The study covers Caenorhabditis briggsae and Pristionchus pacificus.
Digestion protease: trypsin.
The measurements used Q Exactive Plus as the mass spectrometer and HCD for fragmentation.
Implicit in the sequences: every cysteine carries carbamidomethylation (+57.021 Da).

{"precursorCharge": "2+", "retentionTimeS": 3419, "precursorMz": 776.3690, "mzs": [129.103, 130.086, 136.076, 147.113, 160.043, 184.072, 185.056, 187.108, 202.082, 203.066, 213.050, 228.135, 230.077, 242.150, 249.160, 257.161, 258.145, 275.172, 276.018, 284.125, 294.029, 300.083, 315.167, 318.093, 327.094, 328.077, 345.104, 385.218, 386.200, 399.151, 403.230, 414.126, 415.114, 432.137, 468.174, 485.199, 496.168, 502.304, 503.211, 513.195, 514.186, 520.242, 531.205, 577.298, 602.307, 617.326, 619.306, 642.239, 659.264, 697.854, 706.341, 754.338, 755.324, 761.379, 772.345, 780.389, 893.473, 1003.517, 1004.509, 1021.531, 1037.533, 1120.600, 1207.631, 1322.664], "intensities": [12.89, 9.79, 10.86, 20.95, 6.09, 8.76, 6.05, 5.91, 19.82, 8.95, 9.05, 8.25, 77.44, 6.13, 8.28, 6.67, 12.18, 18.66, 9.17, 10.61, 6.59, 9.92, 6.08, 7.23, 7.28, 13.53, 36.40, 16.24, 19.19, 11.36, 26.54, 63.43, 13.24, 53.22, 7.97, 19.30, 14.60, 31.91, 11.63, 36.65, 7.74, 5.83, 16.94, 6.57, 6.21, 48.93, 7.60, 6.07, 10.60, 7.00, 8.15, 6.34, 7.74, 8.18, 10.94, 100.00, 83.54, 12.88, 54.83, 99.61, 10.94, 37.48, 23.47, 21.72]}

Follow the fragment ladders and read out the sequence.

Neutral mass 1550.723 Da (precursor m/z 776.3690, 2+).

We read the y series from the C-terminus, starting from water plus a proton (19.018):
y1 147.113: +128.095 = K
y2 275.172: +128.059 = Q
y3 403.230: +128.058 = Q
y4 502.304: +99.074 = V
y5 617.326: +115.022 = D
y6 780.389: +163.063 = Y
y7 893.473: +113.084 = L/I
y8 1021.531: +128.058 = Q
y9 1120.600: +99.069 = V
y10 1207.631: +87.031 = S
y11 1322.664: +115.033 = D
Delta (MH+ - last y): 229.07 = possibly D + N

Here is the b series, read from the N-terminus and starting from a proton (1.007):
b2 230.077: +229.070 = possibly D + N
b3 345.104: +115.027 = D
b4 432.137: +87.033 = S
b5 531.205: +99.068 = V
b6 659.264: +128.059 = Q
b7 772.345: +113.081 = L/I

Together the steps give (229.070 Da)DSVQLYDVQQK, with each open stretch written as its mass. Mass does not tell L from I, so L stands for either.

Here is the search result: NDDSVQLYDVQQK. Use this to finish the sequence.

229.070 = ND (calculated 229.070)
Total: 1550.721 Da calculated, 1550.723 Da from the precursor.

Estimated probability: 0.99
Peaks accounted for:
ion	m/z
y(1)-18	129.103
y(1)-17	130.086
imm(Y)	136.076
y(1)	147.113
int. DS-18	185.056
int. SV	187.108
a(2)	202.082
int. DS	203.066
b(2)-17	213.050
int. VQ	228.135
b(2)	230.077
int. QL	242.150
y(2)-18	257.161
y(2)-17	258.145
y(2)	275.172
int. DDS-18	300.083
int. SVQ	315.167
int. DDS	318.093
b(3)-18	327.094
b(3)-17	328.077
b(3)	345.104
y(3)-18	385.218
y(3)-17	386.200
y(3)	403.230
b(4)-18	414.126
b(4)-17	415.114
b(4)	432.137
y(4)	502.304
a(5)	503.211
b(5)-18	513.195
int. QLYD	520.242
b(5)	531.205
y(5)	617.326
b(6)-17	642.239
b(6)	659.264
b(7)-18	754.338
b(7)-17	755.324
b(7)	772.345
y(6)	780.389
y(7)	893.473
y(8)-18	1003.517
y(8)-17	1004.509
y(8)	1021.531
y(9)	1120.600
y(10)	1207.631
y(11)	1322.664